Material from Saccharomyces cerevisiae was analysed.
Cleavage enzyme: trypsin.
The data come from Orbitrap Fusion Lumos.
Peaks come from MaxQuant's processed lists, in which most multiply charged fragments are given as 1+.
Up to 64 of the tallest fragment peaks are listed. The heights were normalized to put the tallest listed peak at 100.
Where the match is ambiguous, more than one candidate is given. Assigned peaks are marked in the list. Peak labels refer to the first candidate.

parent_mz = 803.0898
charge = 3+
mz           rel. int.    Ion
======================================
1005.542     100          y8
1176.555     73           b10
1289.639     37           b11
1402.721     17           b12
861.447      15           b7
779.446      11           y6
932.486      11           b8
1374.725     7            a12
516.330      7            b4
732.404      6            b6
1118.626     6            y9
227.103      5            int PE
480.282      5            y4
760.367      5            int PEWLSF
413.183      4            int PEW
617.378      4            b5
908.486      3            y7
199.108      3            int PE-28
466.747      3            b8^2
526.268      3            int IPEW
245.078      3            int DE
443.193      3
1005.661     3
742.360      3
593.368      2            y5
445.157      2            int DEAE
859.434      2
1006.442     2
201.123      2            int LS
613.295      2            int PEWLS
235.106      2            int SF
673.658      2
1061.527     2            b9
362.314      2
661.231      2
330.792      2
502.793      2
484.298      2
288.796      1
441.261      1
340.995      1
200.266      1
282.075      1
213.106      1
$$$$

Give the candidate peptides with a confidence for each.
RVFITDEAEDLIPEWLSFVK (confidence 99%)

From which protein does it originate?
ATP-dependent molecular chaperone HSC82 (HSC82, P15108), residues 343 to 362; number of other genes with the same peptide: 1.